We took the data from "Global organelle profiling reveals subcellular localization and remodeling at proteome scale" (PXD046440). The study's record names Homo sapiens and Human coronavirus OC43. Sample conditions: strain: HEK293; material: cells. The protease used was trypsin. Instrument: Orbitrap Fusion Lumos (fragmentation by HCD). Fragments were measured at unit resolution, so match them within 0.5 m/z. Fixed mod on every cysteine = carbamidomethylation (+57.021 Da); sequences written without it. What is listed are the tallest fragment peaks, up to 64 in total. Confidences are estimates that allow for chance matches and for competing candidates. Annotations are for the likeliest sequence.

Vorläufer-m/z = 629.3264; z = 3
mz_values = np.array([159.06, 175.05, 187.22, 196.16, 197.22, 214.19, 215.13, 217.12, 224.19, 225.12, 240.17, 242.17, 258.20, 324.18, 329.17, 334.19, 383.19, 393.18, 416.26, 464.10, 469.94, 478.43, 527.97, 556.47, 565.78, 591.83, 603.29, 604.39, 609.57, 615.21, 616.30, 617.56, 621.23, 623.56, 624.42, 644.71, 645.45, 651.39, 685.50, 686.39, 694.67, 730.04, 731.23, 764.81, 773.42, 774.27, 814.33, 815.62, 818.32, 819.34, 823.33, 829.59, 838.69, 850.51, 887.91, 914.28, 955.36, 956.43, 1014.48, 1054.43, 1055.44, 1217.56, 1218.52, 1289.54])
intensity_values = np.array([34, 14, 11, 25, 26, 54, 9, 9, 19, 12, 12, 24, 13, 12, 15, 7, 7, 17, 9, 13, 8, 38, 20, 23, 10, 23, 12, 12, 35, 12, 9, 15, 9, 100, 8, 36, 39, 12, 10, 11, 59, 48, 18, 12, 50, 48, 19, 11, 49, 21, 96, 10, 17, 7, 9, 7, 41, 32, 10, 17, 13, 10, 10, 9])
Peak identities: y1 at 175.05 | a2 at 214.19 | b2 at 242.17 | b3-NH3 at 324.18 | y3 at 383.19 | y8^2 at 478.43 | y9^2 at 527.97 | y5 at 603.29 | y10^2 at 609.57 | parent-H2O^3 at 623.56 | y11^2 at 644.71 | b7-H2O at 651.39 | y12-H2O^2 at 685.50 | y12^2 at 694.67 | y13^2 at 730.04 | y14^2 at 773.42 | y7 at 818.32 | y7 isotope at 819.34 | y15^2 at 823.33 | b9-NH3 at 914.28 | y8 at 955.36 | y9 at 1054.43 | y9 isotope at 1055.44 | y10 at 1217.56 | y10 isotope at 1218.52
Likeliest peptide: QIVSAVAYVHSQGYAHR 99%
Modified residues: none | Chemical formula: C84H128N26O24 | Theoretical neutral mass: 1884.9595 Da | Precursor error: -1.1 ppm | Backbone bonds with an ion: 12 of 16 | From protein: Maternal embryonic leucine zipper kinase (MELK, Q14680) | Order taken from the database: Q1-I2, S11-Q12, G13-Y14, A15-H16